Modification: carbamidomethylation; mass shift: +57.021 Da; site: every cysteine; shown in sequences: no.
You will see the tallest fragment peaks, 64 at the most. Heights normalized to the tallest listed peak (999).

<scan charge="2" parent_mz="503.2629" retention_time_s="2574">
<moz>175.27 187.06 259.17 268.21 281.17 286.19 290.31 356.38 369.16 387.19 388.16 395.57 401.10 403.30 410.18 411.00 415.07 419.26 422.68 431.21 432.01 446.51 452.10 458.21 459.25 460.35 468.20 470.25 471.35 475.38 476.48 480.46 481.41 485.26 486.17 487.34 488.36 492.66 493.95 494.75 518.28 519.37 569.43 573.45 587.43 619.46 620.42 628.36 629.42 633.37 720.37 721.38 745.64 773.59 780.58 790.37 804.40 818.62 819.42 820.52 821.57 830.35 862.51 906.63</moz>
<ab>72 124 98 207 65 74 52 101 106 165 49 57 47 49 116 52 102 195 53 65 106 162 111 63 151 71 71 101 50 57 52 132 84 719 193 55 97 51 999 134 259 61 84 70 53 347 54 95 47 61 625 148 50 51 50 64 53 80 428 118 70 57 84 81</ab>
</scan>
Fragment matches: {"175.27": "y1", "187.06": "b2", "268.21": "b3-H2O", "286.19": "b3", "369.16": "b4-H2O", "387.19": "b4", "388.16": "b4 13C", "410.18": "y7 2+", "419.26": "y3", "470.25": "b5-H2O", "488.36": "b5", "493.95": "prec-H2O 2+", "518.28": "y4", "519.37": "y4 13C", "569.43": "b6-H2O", "587.43": "b6", "619.46": "y5", "620.42": "y5 13C", "720.37": "y6", "721.38": "y6 13C", "819.42": "y7", "820.52": "y7 13C"}
Likeliest peptide: VSVTTVEDR - 0.99
Molecular formula: C41H72N12O17
Calculated monoisotopic mass: 1004.5138 Da
Precursor mass error: -2.6 ppm
Intensity explained: 53%
Protein match: Uncharacterized protein (MXAN_4524, Q1D3T1)
Location: 112-120
Organism: Myxococcus xanthus
Neutral mass: 1004.511 Da

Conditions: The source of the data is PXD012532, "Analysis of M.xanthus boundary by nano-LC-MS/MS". Organism: Myxococcus xanthus DK 1622. Proteolytic enzyme: trypsin. Fragmentation: CID; instrument: LTQ Orbitrap Velos. Low-resolution MS/MS; allow 0.5 m/z on fragment masses.